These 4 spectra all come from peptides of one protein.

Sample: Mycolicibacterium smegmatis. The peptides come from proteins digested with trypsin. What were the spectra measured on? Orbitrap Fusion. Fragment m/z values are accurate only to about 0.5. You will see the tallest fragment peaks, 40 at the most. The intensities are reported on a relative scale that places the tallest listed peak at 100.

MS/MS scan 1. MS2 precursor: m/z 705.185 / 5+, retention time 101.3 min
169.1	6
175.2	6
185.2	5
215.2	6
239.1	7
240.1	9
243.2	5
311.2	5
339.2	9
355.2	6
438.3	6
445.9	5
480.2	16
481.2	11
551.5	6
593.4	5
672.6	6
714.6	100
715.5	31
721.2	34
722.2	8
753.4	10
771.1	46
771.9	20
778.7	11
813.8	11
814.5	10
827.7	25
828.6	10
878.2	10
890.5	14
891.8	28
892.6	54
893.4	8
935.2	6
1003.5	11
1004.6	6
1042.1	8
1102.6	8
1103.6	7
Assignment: VRPFRPFQVNADLLELADPAAVVLHC[+57.0215]LPAHR, probability 0.99
What each peak is: 175.2 is y1, 480.2 is y4, 593.4 is y5, 890.5 is y7, 445.9 is y7^2, 1003.5 is y8, 1102.6 is y9, 672.6 is y12^2, 778.7 is y14^2, 813.8 is y15^2, 935.2 is y17^2, 714.6 is b12^2, 771.1 is b13^2, 827.7 is b14^2, 891.8 is b15^2, 1042.1 is b18^2, 878.2 is b24^3, 239.1 is b2-NH3, 721.2 is y13^2 or b19-H2O^3, 753.4 is y6 or b6, 1004.6 is y8 13C, 1103.6 is y9 13C

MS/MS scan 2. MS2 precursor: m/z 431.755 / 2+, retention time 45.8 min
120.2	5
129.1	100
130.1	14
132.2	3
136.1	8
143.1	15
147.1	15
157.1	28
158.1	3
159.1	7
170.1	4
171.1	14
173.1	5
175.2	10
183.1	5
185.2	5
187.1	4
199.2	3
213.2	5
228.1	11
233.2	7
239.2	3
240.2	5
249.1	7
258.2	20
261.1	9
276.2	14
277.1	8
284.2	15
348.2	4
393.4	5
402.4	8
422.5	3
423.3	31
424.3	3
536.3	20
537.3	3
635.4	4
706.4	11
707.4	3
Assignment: GVAVIFEK, probability 0.99
What each peak is: 147.1 is y1, 276.2 is y2, 536.3 is y4, 635.4 is y5, 706.4 is y6, 157.1 is b2, 228.1 is b3, 258.2 is y2-H2O, 129.1 is a2, 537.3 is y4 13C, 707.4 is y6 13C

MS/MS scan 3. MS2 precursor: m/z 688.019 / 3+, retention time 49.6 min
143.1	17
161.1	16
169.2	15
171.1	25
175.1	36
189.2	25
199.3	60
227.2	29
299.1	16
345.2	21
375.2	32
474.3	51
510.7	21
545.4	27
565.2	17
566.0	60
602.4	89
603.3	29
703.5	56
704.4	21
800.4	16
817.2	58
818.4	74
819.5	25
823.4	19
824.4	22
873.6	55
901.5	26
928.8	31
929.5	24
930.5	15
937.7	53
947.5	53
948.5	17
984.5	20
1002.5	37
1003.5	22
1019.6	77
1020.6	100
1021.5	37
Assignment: STQLGREETLEDTGAVLSR, probability 0.99
What each peak is: 175.1 is y1, 375.2 is y3, 474.3 is y4, 545.4 is y5, 602.4 is y6, 703.5 is y7, 818.4 is y8, 947.5 is y9, 817.2 is y15^2, 873.6 is y16^2, 937.7 is y17^2, 189.2 is b2, 901.5 is b8, 1002.5 is b9, 800.4 is y8-H2O, 171.1 is b2-H2O, 299.1 is b3-H2O, 984.5 is b9-H2O, 161.1 is a2, 603.3 is y6 13C, 704.4 is y7 13C, 819.5 is y8 13C, 948.5 is y9 13C, 1003.5 is b9 13C

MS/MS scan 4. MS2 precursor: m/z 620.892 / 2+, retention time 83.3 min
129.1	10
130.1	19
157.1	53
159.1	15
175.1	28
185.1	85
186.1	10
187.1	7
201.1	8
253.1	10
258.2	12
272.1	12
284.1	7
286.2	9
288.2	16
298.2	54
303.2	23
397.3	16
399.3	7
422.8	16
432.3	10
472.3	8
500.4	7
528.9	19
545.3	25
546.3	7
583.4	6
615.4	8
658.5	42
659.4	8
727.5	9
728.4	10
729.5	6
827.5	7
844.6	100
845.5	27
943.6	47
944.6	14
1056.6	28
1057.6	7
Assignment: ALLVWLLEKR, probability 0.99
What each peak is: 175.1 is y1, 303.2 is y2, 432.3 is y3, 545.3 is y4, 658.5 is y5, 844.6 is y6, 422.8 is y6^2, 943.6 is y7, 472.3 is y7^2, 1056.6 is y8, 528.9 is y8^2, 185.1 is b2, 298.2 is b3, 397.3 is b4, 583.4 is b5, 286.2 is y2-NH3, 827.5 is y6-NH3, 157.1 is a2 or y1-H2O, 159.1 is imm W, 546.3 is y4 13C, 659.4 is y5 13C, 845.5 is y6 13C, 944.6 is y7 13C, 1057.6 is y8 13C

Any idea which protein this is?
Ornithine carbamoyltransferase (argF, A0QYS8).

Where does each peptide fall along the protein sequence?
GVAVIFEK (41-48), STQLGREETLEDTGAVLSR (75-93), VRPFRPFQVNADLLELADPAAVVLHCLPAHR (239-269), ALLVWLLEKR (298-307).

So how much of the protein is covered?
The covered part amounts to 68 of 307 residues (22%).